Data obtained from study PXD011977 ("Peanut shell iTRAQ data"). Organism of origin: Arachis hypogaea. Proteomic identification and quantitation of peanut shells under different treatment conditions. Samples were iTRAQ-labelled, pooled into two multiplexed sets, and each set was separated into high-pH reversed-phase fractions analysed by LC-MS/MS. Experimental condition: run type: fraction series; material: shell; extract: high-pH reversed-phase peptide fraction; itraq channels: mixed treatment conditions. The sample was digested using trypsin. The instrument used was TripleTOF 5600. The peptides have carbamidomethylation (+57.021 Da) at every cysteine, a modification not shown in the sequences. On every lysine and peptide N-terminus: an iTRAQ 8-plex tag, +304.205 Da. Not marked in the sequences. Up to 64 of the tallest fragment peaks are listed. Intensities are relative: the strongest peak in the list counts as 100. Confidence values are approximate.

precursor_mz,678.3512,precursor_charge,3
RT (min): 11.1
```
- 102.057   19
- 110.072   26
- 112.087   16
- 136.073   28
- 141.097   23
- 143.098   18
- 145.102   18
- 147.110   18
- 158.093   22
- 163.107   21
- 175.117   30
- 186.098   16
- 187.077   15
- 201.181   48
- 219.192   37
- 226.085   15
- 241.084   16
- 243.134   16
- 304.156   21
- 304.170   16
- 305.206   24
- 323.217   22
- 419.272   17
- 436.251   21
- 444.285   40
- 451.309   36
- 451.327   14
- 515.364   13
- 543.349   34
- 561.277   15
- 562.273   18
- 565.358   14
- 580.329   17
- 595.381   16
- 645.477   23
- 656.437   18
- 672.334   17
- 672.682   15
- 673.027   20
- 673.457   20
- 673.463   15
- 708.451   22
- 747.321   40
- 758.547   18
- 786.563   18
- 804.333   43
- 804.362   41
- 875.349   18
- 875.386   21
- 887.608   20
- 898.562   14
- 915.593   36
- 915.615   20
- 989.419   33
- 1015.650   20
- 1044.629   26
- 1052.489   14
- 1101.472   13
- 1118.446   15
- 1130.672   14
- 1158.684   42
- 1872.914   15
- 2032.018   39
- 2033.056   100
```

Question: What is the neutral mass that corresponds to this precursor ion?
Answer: 2032.032 Da, where the mass equals 3 times (m/z − 1.00728).

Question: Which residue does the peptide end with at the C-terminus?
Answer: Arginine, R.

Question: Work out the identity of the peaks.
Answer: 112.087 immonium R-NH3, 158.093 y1-NH3, 175.117 y1, 304.156 y2, 543.349 b2-NH3, 645.477 a3, 656.437 b3-NH3, 672.682 precursor-NH3+++, 673.463 b3, 747.321 y6, 758.547 a4, 786.563 b4, 804.362 y7, 875.386 y8, 898.562 b5-NH3, 915.593 b5, 989.419 y9, 1044.629 b6, 1130.672 a7, 1158.684 b7, 2033.056 precursor

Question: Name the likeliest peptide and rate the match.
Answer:
1. RVLLEENAGGEQEER: 99%

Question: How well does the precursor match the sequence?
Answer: Theory gives m/z 678.3570; the error is then -8.6 ppm.

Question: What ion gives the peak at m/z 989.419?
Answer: The signal at m/z 989.419 corresponds to y9, namely the last 9 residues (NAGGEQEER), charge 1+.